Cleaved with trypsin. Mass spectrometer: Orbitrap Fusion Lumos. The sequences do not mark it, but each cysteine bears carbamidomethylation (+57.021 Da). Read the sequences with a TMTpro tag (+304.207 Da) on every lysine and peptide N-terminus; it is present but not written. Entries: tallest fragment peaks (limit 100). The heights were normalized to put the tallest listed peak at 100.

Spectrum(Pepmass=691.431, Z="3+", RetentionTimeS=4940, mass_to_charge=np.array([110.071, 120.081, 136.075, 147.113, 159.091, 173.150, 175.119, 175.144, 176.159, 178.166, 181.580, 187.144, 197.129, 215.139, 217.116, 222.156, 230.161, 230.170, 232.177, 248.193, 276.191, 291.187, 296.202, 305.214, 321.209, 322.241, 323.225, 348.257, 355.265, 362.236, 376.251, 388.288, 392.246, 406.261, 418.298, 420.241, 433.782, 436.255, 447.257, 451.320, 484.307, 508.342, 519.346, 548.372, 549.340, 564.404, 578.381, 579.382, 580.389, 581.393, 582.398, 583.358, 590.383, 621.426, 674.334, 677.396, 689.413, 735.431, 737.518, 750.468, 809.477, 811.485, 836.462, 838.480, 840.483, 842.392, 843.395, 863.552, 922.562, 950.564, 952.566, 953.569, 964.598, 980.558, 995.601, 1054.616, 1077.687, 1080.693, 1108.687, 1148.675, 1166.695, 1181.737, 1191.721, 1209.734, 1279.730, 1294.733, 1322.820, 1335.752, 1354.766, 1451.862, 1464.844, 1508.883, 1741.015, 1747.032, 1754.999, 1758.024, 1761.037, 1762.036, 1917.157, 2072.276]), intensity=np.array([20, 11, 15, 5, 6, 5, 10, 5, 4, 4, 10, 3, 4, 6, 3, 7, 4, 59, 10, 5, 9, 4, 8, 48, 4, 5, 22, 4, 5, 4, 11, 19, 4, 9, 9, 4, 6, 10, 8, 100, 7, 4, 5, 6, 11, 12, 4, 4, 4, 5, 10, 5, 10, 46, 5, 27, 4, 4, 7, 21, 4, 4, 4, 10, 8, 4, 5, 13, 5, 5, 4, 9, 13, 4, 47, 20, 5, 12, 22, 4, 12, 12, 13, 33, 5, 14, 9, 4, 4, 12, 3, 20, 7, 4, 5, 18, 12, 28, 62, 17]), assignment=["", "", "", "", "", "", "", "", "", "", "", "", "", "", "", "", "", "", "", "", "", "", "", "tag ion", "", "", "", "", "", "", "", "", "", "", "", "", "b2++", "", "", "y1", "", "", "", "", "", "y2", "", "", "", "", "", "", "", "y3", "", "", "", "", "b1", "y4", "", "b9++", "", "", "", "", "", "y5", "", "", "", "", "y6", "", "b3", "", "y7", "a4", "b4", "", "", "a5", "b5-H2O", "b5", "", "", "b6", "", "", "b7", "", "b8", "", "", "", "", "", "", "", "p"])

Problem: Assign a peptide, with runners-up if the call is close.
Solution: KEELTLEGIK (high)

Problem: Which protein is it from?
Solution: Eukaryotic initiation factor 4A-II (Eif4a2, P10630), residues 239 to 248.

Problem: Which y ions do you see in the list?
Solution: y1, y2, y3, y4, y5, y6 and y7.